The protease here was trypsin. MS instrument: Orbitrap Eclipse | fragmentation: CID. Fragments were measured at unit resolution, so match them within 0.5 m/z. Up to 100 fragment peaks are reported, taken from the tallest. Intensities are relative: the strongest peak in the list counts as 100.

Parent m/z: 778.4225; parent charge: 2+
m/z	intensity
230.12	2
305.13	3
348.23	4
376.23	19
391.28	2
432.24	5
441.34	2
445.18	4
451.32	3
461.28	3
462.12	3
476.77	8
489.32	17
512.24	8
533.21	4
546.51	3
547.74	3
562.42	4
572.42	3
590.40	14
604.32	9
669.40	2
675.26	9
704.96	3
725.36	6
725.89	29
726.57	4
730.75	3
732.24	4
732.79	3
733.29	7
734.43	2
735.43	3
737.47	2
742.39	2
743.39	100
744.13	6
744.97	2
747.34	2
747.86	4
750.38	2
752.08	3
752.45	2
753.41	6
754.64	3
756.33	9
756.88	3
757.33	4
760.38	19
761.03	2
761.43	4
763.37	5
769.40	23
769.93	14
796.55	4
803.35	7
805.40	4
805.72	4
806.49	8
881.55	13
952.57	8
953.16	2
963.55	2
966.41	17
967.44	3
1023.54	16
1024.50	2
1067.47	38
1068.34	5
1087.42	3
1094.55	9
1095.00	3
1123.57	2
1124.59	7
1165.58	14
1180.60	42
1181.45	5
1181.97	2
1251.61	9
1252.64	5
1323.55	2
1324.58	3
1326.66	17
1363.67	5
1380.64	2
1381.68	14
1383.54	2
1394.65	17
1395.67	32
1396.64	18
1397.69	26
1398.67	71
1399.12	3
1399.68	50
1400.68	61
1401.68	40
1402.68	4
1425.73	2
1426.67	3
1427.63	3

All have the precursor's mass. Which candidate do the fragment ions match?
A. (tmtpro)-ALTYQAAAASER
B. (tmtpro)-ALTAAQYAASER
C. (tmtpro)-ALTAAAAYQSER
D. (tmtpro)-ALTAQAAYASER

Answer: A ((tmtpro)-ALTYQAAAASER).

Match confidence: 99%
Interpreted peaks:
- 348.23: a1+
- 376.23: b1+
- 391.28: y3+
- 445.18: y4-NH3+
- 461.28: a2+
- 462.12: y4+
- 489.32: b2+
- 533.21: y5+
- 562.42: a3+
- 572.42: b3-H2O+
- 590.40: b3+
- 604.32: y6+
- 675.26: y7+
- 725.36: a4+
- 735.43: b4-H2O+
- 753.41: b4+
- 769.40: precursor-H2O++
- 803.35: y8+
- 881.55: b5+
- 952.57: b6+
- 966.41: y9+
- 967.44: y9+ isotope
- 1023.54: b7+
- 1024.50: b7+ isotope
- 1067.47: y10+
- 1068.34: y10+ isotope
- 1094.55: b8+
- 1165.58: b9+
- 1180.60: y11+
- 1181.45: y11+ isotope
- 1363.67: b11-H2O+
- 1381.68: b11+